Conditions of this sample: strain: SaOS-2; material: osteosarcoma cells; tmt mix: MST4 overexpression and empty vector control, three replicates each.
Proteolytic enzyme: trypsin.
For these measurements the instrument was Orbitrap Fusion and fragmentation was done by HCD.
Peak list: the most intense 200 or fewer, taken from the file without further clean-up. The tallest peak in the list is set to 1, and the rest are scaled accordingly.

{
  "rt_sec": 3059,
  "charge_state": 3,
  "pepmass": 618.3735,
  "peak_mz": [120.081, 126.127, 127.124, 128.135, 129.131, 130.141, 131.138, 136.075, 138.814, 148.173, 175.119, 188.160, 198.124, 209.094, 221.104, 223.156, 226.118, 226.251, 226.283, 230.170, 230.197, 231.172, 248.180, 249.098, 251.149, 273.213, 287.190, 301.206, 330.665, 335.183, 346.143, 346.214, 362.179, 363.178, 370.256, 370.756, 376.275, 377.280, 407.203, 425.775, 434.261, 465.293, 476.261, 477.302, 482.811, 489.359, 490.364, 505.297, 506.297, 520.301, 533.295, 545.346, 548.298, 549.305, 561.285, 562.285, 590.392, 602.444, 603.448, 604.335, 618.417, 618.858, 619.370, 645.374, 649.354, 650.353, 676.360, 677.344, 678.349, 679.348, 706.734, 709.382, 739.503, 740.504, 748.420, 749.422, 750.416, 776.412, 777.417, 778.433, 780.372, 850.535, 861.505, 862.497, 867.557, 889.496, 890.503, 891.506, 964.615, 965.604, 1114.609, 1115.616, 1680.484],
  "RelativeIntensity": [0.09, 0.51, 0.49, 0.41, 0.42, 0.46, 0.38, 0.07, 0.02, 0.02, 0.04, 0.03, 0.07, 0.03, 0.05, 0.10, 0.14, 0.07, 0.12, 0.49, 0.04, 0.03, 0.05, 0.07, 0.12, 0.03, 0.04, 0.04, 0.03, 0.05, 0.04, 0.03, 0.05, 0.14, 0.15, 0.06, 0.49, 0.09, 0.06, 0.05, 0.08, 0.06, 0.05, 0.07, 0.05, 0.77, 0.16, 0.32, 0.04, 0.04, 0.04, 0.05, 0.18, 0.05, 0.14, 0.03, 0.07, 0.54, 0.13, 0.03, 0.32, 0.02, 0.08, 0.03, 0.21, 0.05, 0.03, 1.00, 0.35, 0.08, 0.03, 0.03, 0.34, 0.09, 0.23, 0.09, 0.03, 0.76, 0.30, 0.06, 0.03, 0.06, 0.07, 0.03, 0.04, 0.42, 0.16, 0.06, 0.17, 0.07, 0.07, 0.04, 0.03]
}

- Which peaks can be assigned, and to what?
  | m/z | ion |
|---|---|
| 120.081 | imm F |
| 126.127 | reporter |
| 127.124 | reporter |
| 128.135 | reporter |
| 129.131 | reporter |
| 130.141 | reporter |
| 131.138 | reporter |
| 198.124 | PQ-CO internal |
| 223.156 | HL-CO internal |
| 226.118 | PQ internal |
| 230.170 | cleaved tag |
| 231.172 | cleaved tag 13C |
| 251.149 | HL internal |
| 287.190 | b1 |
| 363.178 | PQH internal |
| 370.256 | y4²⁺ |
| 370.756 | y4²⁺ 13C |
| 376.275 | y1 |
| 377.280 | y1 13C |
| 425.775 | y5-NH3²⁺ |
| 434.261 | b2 |
| 476.261 | IPQH internal |
| 482.811 | y6²⁺ |
| 489.359 | y2 |
| 490.364 | y2 13C |
| 548.298 | b3 |
| 549.305 | b3 13C |
| 602.444 | y3 |
| 603.448 | y3 13C |
| 649.354 | a4 |
| 650.353 | a4 13C |
| 677.344 | b4 |
| 678.349 | b4 13C |
| 679.348 | b4 13C2 |
| 739.503 | y4 |
| 740.504 | y4 13C |
| 748.420 | a5 |
| 749.422 | a5 13C |
| 776.412 | b5 |
| 777.417 | b5 13C |
| 850.535 | y5-NH3 |
| 861.505 | a6 |
| 867.557 | y5 |
| 889.496 | b6 |
| 890.503 | b6 13C |
| 891.506 | b6 13C2 |
| 964.615 | y6 |
| 1114.609 | b8 |
| 1115.616 | b8 13C |

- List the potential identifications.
  [+229.1629]-GFNEVIPQHLLK[+229.1629] - confident

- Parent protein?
  E3 ubiquitin-protein ligase SMURF2 (SMURF2, Q9HAU4), residues 604 to 615.

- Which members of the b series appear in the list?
  b1, b2, b3, b4, b5, b6 and b8.

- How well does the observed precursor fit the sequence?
  The calculated value is m/z 618.3732, and the resulting error is +0.6 ppm.